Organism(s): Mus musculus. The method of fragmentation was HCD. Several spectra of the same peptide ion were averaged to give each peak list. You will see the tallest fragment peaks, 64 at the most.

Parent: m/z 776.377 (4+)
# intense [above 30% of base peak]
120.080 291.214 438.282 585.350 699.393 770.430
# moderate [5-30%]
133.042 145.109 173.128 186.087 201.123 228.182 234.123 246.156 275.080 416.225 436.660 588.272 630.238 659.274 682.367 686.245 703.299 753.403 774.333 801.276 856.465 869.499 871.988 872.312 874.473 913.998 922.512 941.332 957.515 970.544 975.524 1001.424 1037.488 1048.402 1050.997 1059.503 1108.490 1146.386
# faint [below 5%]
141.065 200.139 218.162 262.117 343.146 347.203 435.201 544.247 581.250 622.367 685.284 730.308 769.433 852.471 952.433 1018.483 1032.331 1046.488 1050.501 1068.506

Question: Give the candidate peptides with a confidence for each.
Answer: [+144.1021]-TTS[+79.9663]GDDAC[+57.0215]NLTSFRPATLTVANFFK[+144.1021] - 0.90; else [+144.1021]-TT[+79.9663]SGDDAC[+57.0215]NLTSFRPATLTVANFFK[+144.1021] - 0.05

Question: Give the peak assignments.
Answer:
mz,ion
120.080,imm F
133.042,imm C(cam)
145.109,cleaved tag
173.128,internal TV-CO
186.087,internal AN
201.123,internal TV
218.162,a1
234.123,internal NF-CO
246.156,b1
262.117,internal NF
275.080,internal C[+57.0215]N
291.214,y1
347.203,b2
416.225,b3-H3PO4
438.282,y2
585.350,y3
588.272,b5-H3PO4
682.367,y4-NH3
686.245,b5
699.393,y4
703.299,b6-H3PO4
753.403,y5-NH3
770.430,y5
774.333,b7-H3PO4
801.276,b6
852.471,y6-NH3
869.499,y6
871.988,y14²⁺
872.312,b7
913.998,y15-NH3²⁺
922.512,y15²⁺
970.544,y7
1001.424,b17-H2O²⁺
1048.402,b9-H3PO4
1068.506,b19-H3PO4²⁺
1108.490,b19-H2O²⁺
1146.386,b9